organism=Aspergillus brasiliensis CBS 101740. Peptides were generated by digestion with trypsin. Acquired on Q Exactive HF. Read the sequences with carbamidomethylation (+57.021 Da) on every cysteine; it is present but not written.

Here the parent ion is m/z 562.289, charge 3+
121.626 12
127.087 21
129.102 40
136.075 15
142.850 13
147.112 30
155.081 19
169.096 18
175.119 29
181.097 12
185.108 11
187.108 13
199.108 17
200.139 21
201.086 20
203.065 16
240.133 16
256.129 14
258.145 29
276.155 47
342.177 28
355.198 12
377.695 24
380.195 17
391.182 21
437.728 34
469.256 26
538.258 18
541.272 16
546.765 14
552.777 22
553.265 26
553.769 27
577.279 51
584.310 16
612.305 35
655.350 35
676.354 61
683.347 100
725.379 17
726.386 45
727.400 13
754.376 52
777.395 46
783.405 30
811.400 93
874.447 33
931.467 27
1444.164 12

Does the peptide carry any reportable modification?
No reportable modification.

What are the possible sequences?
SERPAAAAGPTVSVDEK (0.99)

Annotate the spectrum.
y1 = 147.112, y2 = 276.155, y3 = 391.182, y5 = 577.279, y6 = 676.354, y7 = 777.395, y8 = 874.447, y8++ = 437.728, y9 = 931.467, b5 = 541.272, b6 = 612.305, b7 = 683.347, b7++ = 342.177, b8 = 754.376, b8++ = 377.695, b9 = 811.400, y1-H2O = 129.102, y2-H2O = 258.145, y7-H2O++ = 380.195, y15-NH3++ = 726.386, a6 = 584.310, a7 = 655.350, a9 = 783.405, GP-CO internal = 127.087, GP internal = 155.081, PA internal = 169.096, PT-H2O internal = 181.097, VS internal = 187.108, PT internal = 199.108, PAA internal = 240.133, GPT internal = 256.129, GPTV internal = 355.198

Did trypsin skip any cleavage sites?
None.